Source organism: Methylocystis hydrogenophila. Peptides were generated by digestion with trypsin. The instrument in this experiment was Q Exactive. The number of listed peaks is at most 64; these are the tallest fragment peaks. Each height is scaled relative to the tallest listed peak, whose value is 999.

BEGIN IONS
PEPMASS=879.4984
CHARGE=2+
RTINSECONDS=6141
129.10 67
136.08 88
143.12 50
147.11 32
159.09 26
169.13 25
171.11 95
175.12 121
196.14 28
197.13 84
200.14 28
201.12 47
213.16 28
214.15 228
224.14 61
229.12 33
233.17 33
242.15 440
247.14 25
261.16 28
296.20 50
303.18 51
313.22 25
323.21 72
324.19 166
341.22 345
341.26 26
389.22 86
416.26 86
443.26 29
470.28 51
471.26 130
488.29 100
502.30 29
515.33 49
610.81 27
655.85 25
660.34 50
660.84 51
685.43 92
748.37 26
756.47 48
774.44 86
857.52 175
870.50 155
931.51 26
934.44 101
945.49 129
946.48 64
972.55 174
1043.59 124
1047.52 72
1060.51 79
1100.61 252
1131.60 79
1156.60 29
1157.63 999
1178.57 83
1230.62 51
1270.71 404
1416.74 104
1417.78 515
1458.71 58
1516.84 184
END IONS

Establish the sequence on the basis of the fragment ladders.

Precursor neutral mass is 1756.982 Da (m/z 879.4984, charge state 2+).

Beginning at water plus a proton (19.018), read the y ions from the C-terminus:
y1 175.12: +156.10 = R
y(n) 303.18: +128.06 = perhaps Q, or A + G (order unknown)
y(n) 416.26: +113.08 = L/I
y(n) 515.33: +99.07 = V
y(n) 685.43: +170.10 = perhaps A + V, or G + L/I (order unknown)
y(n) 756.47: +71.04 = A
y(n) 857.52: +101.05 = T
y(n) 972.55: +115.03 = D
y(n) 1043.59: +71.04 = A
y(n) 1100.61: +57.02 = G
y(n) 1157.63: +57.02 = G
y(n) 1270.71: +113.08 = L/I
y(n) 1417.78: +147.07 = F
y(n) 1516.84: +99.06 = V
From: last y ion; to: whole peptide (MH+); difference: 241.15 = perhaps L/I + Q (order unknown)

The b series is read from the N-terminus and starts from a proton (1.007):
b2 242.15: +241.14 = perhaps L/I + Q (order unknown)
b3 341.22: +99.07 = V
b4 488.29: +147.07 = F

The steps fix [241.14 Da]VFLGGADTA[170.10 Da]VL[128.06 Da]R, where a mass stands for residues that they leave open. Read L as L or I.

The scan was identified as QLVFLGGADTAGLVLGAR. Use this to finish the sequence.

QL accounts for the 241.14 gap (calc. 241.143).
GL accounts for the 170.10 gap (calc. 170.106).
GA accounts for the 128.06 gap (calc. 128.059).
Peptide mass: 1756.984 Da (calculated).

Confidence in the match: confident, 99%
Explained peaks:
- 143.12: int LG-CO
- 171.11: int LG
- 175.12: y1
- 213.16: int LV
- 214.15: a2
- 224.14: b2-H2O
- 233.17: int FL-CO
- 242.15: b2
- 247.14: int VF
- 261.16: int FL
- 303.18: y3
- 313.22: a3
- 323.21: b3-H2O
- 324.19: b3-NH3
- 341.22: b3
- 416.26: y4
- 470.28: b4-H2O
- 471.26: b4-NH3
- 488.29: b4
- 515.33: y5
- 685.43: y7
- 756.47: y8
- 857.52: y9
- 870.50: p-H2O(2+)
- 972.55: y10
- 1043.59: y11
- 1100.61: y12
- 1157.63: y13
- 1270.71: y14
- 1417.78: y15
- 1516.84: y16